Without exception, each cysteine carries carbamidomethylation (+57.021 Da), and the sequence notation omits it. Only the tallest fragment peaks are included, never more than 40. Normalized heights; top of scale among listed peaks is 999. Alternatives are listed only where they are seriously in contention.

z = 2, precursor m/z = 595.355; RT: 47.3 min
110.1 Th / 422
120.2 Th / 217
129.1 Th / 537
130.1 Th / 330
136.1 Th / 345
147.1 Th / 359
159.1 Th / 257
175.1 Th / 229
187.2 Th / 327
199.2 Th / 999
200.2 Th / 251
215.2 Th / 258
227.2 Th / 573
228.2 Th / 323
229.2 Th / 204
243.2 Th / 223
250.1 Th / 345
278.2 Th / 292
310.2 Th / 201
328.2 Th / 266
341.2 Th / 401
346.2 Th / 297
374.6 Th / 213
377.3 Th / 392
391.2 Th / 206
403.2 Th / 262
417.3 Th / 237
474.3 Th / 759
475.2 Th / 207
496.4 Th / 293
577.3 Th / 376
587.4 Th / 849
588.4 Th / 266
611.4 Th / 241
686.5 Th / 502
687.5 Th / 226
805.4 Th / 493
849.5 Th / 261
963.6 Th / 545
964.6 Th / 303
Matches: {"ILNYVLGAQAK": "secure, 99%"}
Modifications: none
Molecular formula: C55H92N14O15
Monoisotopic mass: 1188.6867 Da
Share of listed intensity explained: 56%
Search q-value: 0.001
Protein: TLC domain-containing protein (Tb08.30P3.260, Q57V92)
Location: 255-265
Matched peaks: y1-H2O at 129.1 | imm. Y at 136.1 | y1 at 147.1 | a2 at 199.2 | b2 at 227.2 | y3-H2O at 328.2 | b3 at 341.2 | y3 at 346.2 | y4 at 417.3 | y5 at 474.3 | y5 M+1 at 475.2 | y6 at 587.4 | y6 M+1 at 588.4 | y7 at 686.5 | y7 M+1 at 687.5 | y8 at 849.5 | y9 at 963.6 | y9 M+1 at 964.6

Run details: Species: Trypanosoma brucei. Recorded for this sample: strain: procyclic form 29-13; material: mitochondrial extract; extract: streptavidin pulldown of biotinylated proteins; genotype: RESC8-TurboID, RESC14 RNAi. The peptides result from digestion with trypsin. The peptide ions were fragmented by HCD; the mass spectrometer was Orbitrap Fusion Lumos. MS2 resolution: low (0.5 m/z tolerance).